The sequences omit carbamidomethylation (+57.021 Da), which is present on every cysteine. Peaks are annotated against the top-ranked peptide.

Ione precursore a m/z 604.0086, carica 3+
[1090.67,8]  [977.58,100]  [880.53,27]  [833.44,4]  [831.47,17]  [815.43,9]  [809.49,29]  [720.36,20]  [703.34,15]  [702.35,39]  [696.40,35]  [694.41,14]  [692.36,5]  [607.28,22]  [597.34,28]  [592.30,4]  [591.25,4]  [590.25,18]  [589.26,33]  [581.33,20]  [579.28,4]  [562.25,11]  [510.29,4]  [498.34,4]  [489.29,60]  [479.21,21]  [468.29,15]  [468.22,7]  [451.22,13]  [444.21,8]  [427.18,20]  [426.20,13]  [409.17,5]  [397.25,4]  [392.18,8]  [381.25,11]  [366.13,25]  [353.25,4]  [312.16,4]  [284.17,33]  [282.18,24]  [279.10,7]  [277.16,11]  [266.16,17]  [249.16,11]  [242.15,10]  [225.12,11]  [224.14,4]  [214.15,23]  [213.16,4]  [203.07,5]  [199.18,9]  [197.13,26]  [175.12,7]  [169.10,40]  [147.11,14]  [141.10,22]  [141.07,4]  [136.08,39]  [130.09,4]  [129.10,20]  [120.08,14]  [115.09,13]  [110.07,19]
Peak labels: y1 = 147.11, y2 = 284.17, y3 = 397.25, y4 = 468.29, y5 = 597.34, y6 = 696.40, y7 = 809.49, y8 = 880.53, y9 = 977.58, y9(2+) = 489.29, y10 = 1090.67, b2 = 242.15, b4 = 444.21, b5 = 607.28, b6 = 720.36, b7 = 833.44, y1-H2O = 129.10, y1-NH3 = 130.09, y2-H2O = 266.16, b2-H2O = 224.14, b2-NH3 = 225.12, b3-NH3 = 312.16, b4-H2O = 426.20, b4-NH3 = 427.18, b5-H2O = 589.26, b5-NH3 = 590.25, b6-H2O = 702.35, b7-H2O = 815.43, a2 = 214.15, a6 = 692.36, internal PA-CO = 141.10, internal PA = 169.10, internal SD = 203.07, internal LV = 213.16, internal YI-CO = 249.16, internal YI = 277.16, internal DY = 279.10, internal IPA = 282.18, internal SDY = 366.13, internal PALV = 381.25, internal DYI = 392.18, internal LSDY = 479.21, internal PALVE = 510.29, internal PALVEA = 581.33, imm. H = 110.07, imm. Y = 136.08
Peptide: QLSDYIIPALVEALHK (secure)
Elemental formula: C84H136N20O24
Calculated mass: 1809.0036 Da
Precursor error: +0.2 ppm
Explained intensity: 84%
Backbone bonds with an ion: 13 of 15
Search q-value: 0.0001
Stretches of unproven order: Q1-L2, S3-D4

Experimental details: Enzymatic digestion was performed using trypsin. Note that the instrument was Q Exactive.